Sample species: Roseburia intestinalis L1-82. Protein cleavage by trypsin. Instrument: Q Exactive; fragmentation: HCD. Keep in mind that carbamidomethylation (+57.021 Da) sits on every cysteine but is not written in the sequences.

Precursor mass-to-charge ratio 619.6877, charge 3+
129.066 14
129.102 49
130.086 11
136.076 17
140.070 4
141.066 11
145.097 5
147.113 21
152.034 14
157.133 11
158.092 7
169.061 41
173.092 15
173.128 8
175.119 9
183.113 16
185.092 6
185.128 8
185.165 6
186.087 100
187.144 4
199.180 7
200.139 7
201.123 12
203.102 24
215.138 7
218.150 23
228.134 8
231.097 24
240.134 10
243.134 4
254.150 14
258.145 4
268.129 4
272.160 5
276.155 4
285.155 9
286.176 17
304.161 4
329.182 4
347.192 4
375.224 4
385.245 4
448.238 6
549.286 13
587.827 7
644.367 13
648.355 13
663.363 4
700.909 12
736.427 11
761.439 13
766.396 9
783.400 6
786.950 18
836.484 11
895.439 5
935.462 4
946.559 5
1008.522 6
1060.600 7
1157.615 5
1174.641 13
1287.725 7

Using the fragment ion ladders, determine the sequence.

Precursor m/z 619.6877 at 3+ works out to 1856.041 Da neutral mass.

Take water plus a proton (19.018) as the start and read the y series from the C-terminus:
y1 147.113: +128.095 = K
y2 218.150: +71.037 = A
y3 347.192: +129.042 = E
y4 448.238: +101.046 = T
y5 549.286: +101.048 = T
y6 648.355: +99.069 = V
y7 761.439: +113.084 = L/I
y9 946.559: +185.120 = maybe G + K; order not shown
y10 1060.600: +114.041 = N
y11 1174.641: +114.041 = N
y12 1287.725: +113.084 = L/I
Subtract the last y ion from the whole peptide (MH+): 569.32 = a stretch that the mass alone does not identify

b ions, from the N-terminus, starting at a proton (1.007):
b2 186.087: +185.080 = maybe A + N, or G + Q; order not shown
b3 285.155: +99.068 = V

From b 285.155, y 1287.725 and the neutral mass: 285.18 = a stretch that the mass alone does not identify

Result: [185.080 Da]V[285.18 Da]LNN[185.120 Da]LVTTEAK, incomplete where a mass is shown. Leu and Ile weigh the same, so both are written L.

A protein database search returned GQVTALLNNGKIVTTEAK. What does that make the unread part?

GQ weighs 185.080, for the gap of 185.080.
TAL weighs 285.169, for the gap of 285.18.
GK weighs 185.116, for the gap of 185.120.
The whole peptide comes to 1856.037 Da, against 1856.041 measured.

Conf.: 99%
Fragment assignments: 147.113 -> y1, 218.150 -> y2, 347.192 -> y3, 448.238 -> y4, 549.286 -> y5, 648.355 -> y6, 761.439 -> y7, 946.559 -> y9, 1060.600 -> y10, 1174.641 -> y11, 587.827 -> y11 2+, 1287.725 -> y12, 644.367 -> y12 2+, 700.909 -> y13 2+, 736.427 -> y14 2+, 786.950 -> y15 2+, 836.484 -> y16 2+, 186.087 -> b2, 285.155 -> b3, 129.102 -> y1-H2O, 130.086 -> y1-NH3, 200.139 -> y2-H2O, 201.123 -> y2-NH3, 329.182 -> y3-H2O, 1157.615 -> y11-NH3, 169.061 -> b2-NH3, 268.129 -> b3-NH3, 158.092 -> a2, 145.097 -> int. TA-CO, 157.133 -> int. AL-CO, 173.092 -> int. TA, 185.092 -> int. TT-H2O, 185.128 -> int. AL, 203.102 -> int. TT, 228.134 -> int. QV, 231.097 -> int. TE, 254.150 -> int. VTA-H2O, 272.160 -> int. VTA, 286.176 -> int. TAL, 385.245 -> int. VTAL